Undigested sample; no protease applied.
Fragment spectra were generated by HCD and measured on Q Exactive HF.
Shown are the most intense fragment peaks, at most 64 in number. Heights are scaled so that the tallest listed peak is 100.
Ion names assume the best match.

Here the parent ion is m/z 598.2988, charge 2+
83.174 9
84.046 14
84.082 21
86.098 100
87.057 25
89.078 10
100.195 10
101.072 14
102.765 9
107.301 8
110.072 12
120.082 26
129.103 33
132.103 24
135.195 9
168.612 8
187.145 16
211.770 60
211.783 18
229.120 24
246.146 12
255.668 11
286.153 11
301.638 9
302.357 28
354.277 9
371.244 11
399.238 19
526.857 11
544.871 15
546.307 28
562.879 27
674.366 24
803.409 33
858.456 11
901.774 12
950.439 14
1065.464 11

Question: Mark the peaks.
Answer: [(132.103, "y1 +I"), (246.146, "y2 +N"), (286.153, "b2 +RE"), (399.238, "b3 +L"), (546.307, "b4 +F"), (674.366, "b5 +Q"), (803.409, "b6 +E"), (950.439, "b7 +M(ox)"), (229.120, "y2-17"), (371.244, "a3"), (84.046, "imm E-18"), (86.098, "imm L/I"), (87.057, "imm N"), (101.072, "imm Q"), (120.082, "imm F")]

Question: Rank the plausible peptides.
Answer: RELFQEM(ox)NI, probability 99%

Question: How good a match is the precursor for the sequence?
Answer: Theory gives m/z 598.2924; the error is then +10.6 ppm.

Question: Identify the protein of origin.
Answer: Actin-like protein 6A (ACTL6A, O96019), residues 207 to 215.

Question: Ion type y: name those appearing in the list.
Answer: y1 and y2.